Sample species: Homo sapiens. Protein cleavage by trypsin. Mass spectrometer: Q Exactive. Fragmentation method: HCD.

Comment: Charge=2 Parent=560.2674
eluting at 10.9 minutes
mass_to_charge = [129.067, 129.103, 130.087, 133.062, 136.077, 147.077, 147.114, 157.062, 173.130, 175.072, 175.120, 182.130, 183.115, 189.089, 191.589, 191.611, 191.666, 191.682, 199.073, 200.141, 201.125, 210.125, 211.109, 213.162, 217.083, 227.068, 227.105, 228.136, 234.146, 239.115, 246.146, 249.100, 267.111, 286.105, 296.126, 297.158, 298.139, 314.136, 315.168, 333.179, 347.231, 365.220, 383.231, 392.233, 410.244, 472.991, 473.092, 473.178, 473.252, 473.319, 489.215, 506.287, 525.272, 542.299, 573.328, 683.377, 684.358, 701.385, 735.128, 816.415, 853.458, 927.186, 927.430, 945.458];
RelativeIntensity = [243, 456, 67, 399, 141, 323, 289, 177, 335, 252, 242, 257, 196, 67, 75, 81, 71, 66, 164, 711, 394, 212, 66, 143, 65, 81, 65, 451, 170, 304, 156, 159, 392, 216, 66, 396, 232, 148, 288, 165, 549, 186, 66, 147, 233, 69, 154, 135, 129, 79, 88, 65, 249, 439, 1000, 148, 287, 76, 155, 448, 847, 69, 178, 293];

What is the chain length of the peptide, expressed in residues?
10 residues in total.

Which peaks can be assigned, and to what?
{"y1-H2O": 129.103, "y1-NH3": 130.087, "a2": 147.077, "y1": 147.114, "b2-H2O": 157.062, "b2": 175.072, "b3-H2O": 286.105, "int. PES-H2O": 296.126, "int. PES": 314.136, "y3": 347.231, "y5": 573.328, "y6-H2O": 683.377, "y6-NH3": 684.358, "y6": 701.385, "y7": 816.415, "y8": 945.458}

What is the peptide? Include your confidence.
* SSEDQPESLK	confident